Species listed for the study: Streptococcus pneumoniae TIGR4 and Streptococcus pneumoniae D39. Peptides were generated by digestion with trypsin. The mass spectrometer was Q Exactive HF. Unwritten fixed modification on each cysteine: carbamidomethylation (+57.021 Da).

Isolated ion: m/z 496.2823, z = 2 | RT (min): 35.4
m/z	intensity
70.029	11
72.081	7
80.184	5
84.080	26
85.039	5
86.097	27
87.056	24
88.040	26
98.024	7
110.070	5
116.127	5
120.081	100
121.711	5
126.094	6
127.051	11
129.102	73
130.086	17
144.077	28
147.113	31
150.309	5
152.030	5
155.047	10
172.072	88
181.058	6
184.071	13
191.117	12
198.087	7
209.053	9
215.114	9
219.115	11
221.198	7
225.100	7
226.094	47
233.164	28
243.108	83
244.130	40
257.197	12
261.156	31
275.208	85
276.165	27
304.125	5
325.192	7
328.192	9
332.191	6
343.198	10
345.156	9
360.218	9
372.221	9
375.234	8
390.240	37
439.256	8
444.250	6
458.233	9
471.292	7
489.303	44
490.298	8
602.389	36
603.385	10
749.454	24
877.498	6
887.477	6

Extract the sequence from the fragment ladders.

With m/z 496.2823 and charge 2+, the precursor has a neutral mass of 990.550 Da.

Reading the y ions from the C-terminus, with water plus a proton (19.018) as the start:
y1 147.113: +128.095 = K
y2 275.208: +128.095 = K
y3 390.240: +115.032 = D
y4 489.303: +99.063 = V
y5 602.389: +113.086 = L/I
y6 749.454: +147.065 = F
MH+ - last y ion: 242.10 = a mass that would fit N + Q

b ions in order from the N-terminus, measured from a proton (1.007):
b2 172.072: +171.065 = a mass that would fit G + N
b3 243.108: +71.036 = A

These steps get as far as {171.065}AFLVDKK, leaving the gaps open. Each L may be isoleucine.

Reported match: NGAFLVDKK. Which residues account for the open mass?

NG weighs 171.064, for the gap of 171.065.
The peptide's calculated mass is 990.550 Da.

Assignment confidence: very strong
What each peak is:
V immonium 72.081
K-NH3 immonium 84.080
L/I immonium 86.097
a_1 87.056
D immonium 88.040
F immonium 120.081
y_1-H2O 129.102
y_1-NH3 130.086
a_2 144.077
y_1 147.113
b_2-NH3 155.047
b_2 172.072
a_3 215.114
b_3-H2O 225.100
b_3 243.108
DK internal 244.130
y_2-H2O 257.197
y_2 275.208
VDK internal 343.198
y_3-H2O 372.221
y_6++ 375.234
y_3 390.240
y_8++ 439.256
y_4-H2O 471.292
y_4 489.303
y_5 602.389
y_6 749.454